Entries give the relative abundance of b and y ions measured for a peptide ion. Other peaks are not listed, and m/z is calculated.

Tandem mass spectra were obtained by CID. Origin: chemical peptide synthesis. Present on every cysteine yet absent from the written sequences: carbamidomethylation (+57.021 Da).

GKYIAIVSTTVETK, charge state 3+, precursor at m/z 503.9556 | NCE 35
631.8531 <100> = b12 2+
765.3989 <92> = y7
476.2715 <87> = y4
373.2340 <85> = b7 2+
646.3923 <61> = b6
383.2031 <50> = y7 2+
577.3192 <40> = y5
416.7500 <40> = b8 2+
432.7373 <39> = y8 2+
745.4607 <37> = b7
517.7977 <35> = b10 2+
678.3668 <34> = y6
682.3770 <24> = b13 2+
323.6998 <20> = b6 2+
567.3319 <18> = b11 2+
377.2031 <17> = y3
533.3082 <16> = b5
864.4673 <15> = y8
462.2711 <13> = b4
467.2738 <12> = b9 2+
248.1605 <12> = y2
339.6871 <10> = y6 2+
489.2793 <9> = y9 2+
726.9191 <8> = y13 2+
186.1237 <7> = b2
832.4927 <6> = b8
662.8716 <5> = y12 2+
349.1870 <4> = b3
289.1632 <3> = y5 2+
581.3399 <3> = y11 2+
147.1128 <2> = y1
933.5404 <1> = b9
189.1052 <1> = y3 2+
267.1577 <1> = b5 2+
1034.5880 <1> = b10
977.5513 <1> = y9
1048.5885 <1> = y10
175.0972 <1> = b3 2+
1133.6565 <1> = b11

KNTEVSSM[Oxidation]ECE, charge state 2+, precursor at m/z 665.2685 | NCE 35
572.3038 <100> = b5
758.2332 <82> = y6
591.7419 <44> = b10 2+
857.3016 <21> = y7
893.4033 <18> = b8
1022.4459 <16> = b9
473.2354 <15> = b4
584.1691 <14> = y4
659.3359 <14> = b6
308.0911 <10> = y2
437.1337 <9> = y3
1182.4766 <6> = b10
746.3679 <5> = b7
344.1928 <3> = b3
986.3441 <3> = y8
1087.3918 <2> = y9
243.1452 <2> = b2
671.2011 <2> = y5
447.2053 <1> = b8 2+
373.6876 <1> = b7 2+
330.1716 <1> = b6 2+

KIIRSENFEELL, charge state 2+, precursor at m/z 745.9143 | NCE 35
680.3670 <100> = b11 2+
623.8250 <89> = b10 2+
1117.6000 <13> = b9
988.5574 <12> = b8
1246.6426 <12> = b10
727.4461 <11> = b6
559.3036 <9> = b9 2+
841.4890 <8> = b7
511.3715 <5> = b4
1249.6423 <5> = y10
494.7823 <4> = b8 2+
598.4035 <3> = b5
503.2711 <3> = y4
1362.7263 <3> = y11
245.1860 <3> = y2
1136.5582 <2> = y9
374.2286 <1> = y3
355.2704 <1> = b3
650.3396 <1> = y5
764.3825 <1> = y6
893.4251 <1> = y7
1359.7267 <1> = b11
421.2481 <1> = b7 2+
980.4571 <1> = y8
242.1863 <1> = b2
568.7828 <1> = y9 2+
364.2267 <1> = b6 2+

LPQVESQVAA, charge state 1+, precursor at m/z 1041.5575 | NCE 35
881.4727 <100> = b8
952.5098 <64> = b9
782.4043 <34> = b7
567.3137 <10> = b5
654.3457 <6> = b6
438.2711 <6> = b4
928.4734 <3> = y9
831.4207 <2> = y8
339.2027 <1> = b3
703.3621 <1> = y7
604.2937 <1> = y6
388.2191 <1> = y4
475.2511 <1> = y5

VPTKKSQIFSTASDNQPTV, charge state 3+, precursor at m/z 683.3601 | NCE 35
866.9468 <100> = b16 2+
644.8666 <22> = b12 2+
316.1867 <9> = y3
965.9971 <5> = b18 2+
802.9175 <5> = b15 2+
745.8961 <4> = b14 2+
298.1761 <3> = b3
558.2882 <3> = y5
558.8242 <3> = b10 2+
515.3082 <3> = b9 2+
609.3481 <3> = b11 2+
441.7740 <1> = b8 2+
641.3981 <1> = b6
811.9047 <1> = y15 2+
915.4733 <1> = b17 2+
975.0024 <1> = y18 2+
760.3472 <1> = y7
769.4567 <1> = b7
426.2711 <1> = b4
1019.4640 <1> = y10
219.1339 <1> = y2
688.3826 <1> = b13 2+
882.5407 <1> = b8
444.2453 <1> = y4
926.4760 <1> = y17 2+
554.3661 <1> = b5
831.3843 <1> = y8
932.4319 <1> = y9
673.3151 <1> = y6
385.2320 <1> = b7 2+
1166.5323 <1> = y11
1029.6091 <1> = b9
1116.6411 <1> = b10
875.9521 <1> = y16 2+
1279.6165 <1> = y12
1288.7260 <1> = b12
197.1284 <1> = b2
321.2027 <1> = b6 2+
1407.6750 <1> = y13
1490.7849 <1> = b14

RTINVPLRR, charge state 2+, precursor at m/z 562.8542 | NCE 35
484.8036 <100> = y8 2+
485.2831 <100> = b4
541.3569 <74> = y4
950.5894 <49> = b8
444.3041 <39> = y3
175.1190 <36> = y1
681.4042 <26> = b6
397.7478 <9> = b7 2+
434.2798 <9> = y7 2+
341.2057 <9> = b6 2+
258.1561 <8> = b2
968.6000 <7> = y8
243.1452 <7> = b4 2+
371.2401 <6> = b3
584.3515 <6> = b5
331.2201 <6> = y2
794.4883 <5> = b7
754.4683 <3> = y6
640.4253 <3> = y5
271.1821 <3> = y4 2+
292.6794 <3> = b5 2+
867.5523 <2> = y7

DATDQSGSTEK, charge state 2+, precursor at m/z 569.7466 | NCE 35
952.4218 <100> = y9
476.7145 <94> = y9 2+
608.2886 <92> = y6
851.3741 <80> = y8
403.1460 <72> = b4
618.2366 <72> = b6
736.3472 <61> = y7
512.2331 <54> = y10 2+
377.2031 <39> = y3
464.2351 <28> = y4
521.2566 <25> = y5
288.1190 <24> = b3
426.1907 <20> = y8 2+
992.3803 <19> = b10
187.0713 <18> = b2
762.2900 <13> = b8
863.3377 <8> = b9

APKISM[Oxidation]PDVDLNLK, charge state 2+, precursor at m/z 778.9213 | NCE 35
694.8763 <100> = y12 2+
913.4989 <59> = y8
1147.5664 <43> = y10
487.3239 <26> = y4
644.3436 <26> = b6
1260.6504 <23> = y11
1070.5187 <22> = b10
410.2762 <19> = b4
701.4192 <15> = y6
743.4027 <14> = y13 2+
1060.5343 <12> = y9
856.4233 <12> = b8
955.4918 <11> = b9
602.3508 <8> = y5
1410.7297 <6> = b13
1297.6456 <6> = b12
649.3265 <5> = b12 2+
1183.6028 <5> = b11
497.3082 <5> = b5
297.1921 <5> = b3
705.8685 <4> = b13 2+
374.2398 <4> = y3
457.2531 <4> = y8 2+
1388.7454 <4> = y12
260.1969 <3> = y2
816.4462 <3> = y7
535.7630 <2> = b10 2+
592.3050 <2> = b11 2+
741.3964 <2> = b7
574.2868 <1> = y10 2+
478.2495 <1> = b9 2+
371.2018 <1> = b7 2+
1485.7981 <1> = y13

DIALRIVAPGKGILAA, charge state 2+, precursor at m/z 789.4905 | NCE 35
852.5302 <100> = b8
781.4930 <34> = b7
726.4509 <28> = y8
731.9771 <17> = y15 2+
744.9667 <15> = b15 2+
709.4481 <11> = b14 2+
1134.6993 <10> = b11
682.4246 <8> = b6
596.3641 <8> = b12 2+
652.9061 <6> = b13 2+
569.3406 <6> = b5
675.4350 <5> = y14 2+
797.4880 <5> = y9
1006.6044 <5> = b10
629.3981 <3> = y7
1304.8049 <3> = b13
572.3766 <2> = y6
949.5829 <2> = b9
1009.6404 <2> = y11
300.1554 <2> = b3
1191.7208 <2> = b12
896.5564 <2> = y10
1165.7416 <1> = y12
413.2395 <1> = b4
583.3744 <1> = y12 2+
505.3239 <1> = y11 2+
274.1761 <1> = y3
444.2816 <1> = y5
1278.8256 <1> = y13
387.2602 <1> = y4
399.2476 <1> = y9 2+
1349.8627 <1> = y14
475.2951 <1> = b9 2+
229.1183 <1> = b2
1417.8889 <1> = b14
1488.9260 <1> = b15